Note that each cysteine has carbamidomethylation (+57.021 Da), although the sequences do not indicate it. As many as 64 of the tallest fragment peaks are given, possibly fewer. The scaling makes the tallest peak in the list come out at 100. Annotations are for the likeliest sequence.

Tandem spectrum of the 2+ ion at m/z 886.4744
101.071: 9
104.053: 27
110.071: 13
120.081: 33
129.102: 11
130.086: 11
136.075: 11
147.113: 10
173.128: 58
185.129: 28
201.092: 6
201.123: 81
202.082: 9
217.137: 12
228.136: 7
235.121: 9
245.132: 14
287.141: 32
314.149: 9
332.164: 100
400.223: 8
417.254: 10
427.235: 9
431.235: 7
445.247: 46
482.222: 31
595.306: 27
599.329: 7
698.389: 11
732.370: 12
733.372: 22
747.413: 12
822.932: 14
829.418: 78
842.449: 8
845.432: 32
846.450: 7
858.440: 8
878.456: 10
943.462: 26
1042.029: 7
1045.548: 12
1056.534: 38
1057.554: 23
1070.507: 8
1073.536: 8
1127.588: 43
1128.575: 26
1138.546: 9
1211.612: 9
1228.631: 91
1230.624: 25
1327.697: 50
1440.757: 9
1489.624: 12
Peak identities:
147.113,y1
482.222,y4
595.306,y5
732.370,y6
829.418,y7
943.462,y8
1056.534,y9
1127.588,y10
1228.631,y11
1327.697,y12
201.123,b2
332.164,b3
445.247,b4
129.102,y1-H2O
130.086,y1-NH3
1211.612,y11-NH3
314.149,b3-H2O
427.235,b4-H2O
698.389,b7-H2O
173.128,a2
417.254,a4
185.129,int AL
217.137,int LM-CO
228.136,int LN
235.121,int PH
245.132,int LM
104.053,imm(M)
110.071,imm(H)
136.075,imm(Y)
What it could be:
  SLMLVTALNPHIGYDK 99%
PTMs: none
Precursor mass error: +0.2 ppm
Explained intensity: 71%
Bonds covered: 12 of 15
Source protein: Fumarate hydratase, mitochondrial (FH, P07954)
Position in protein: 452-467
Protein's organism: Homo sapiens
Measured neutral mass: 1770.934 Da
Order not shown by the fragments: S1-L2, G13-D15

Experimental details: The sample under study is from Homo sapiens. Experimental condition: method: Q Exactive, LC-MS/MS. The peptide ions were fragmented by HCD.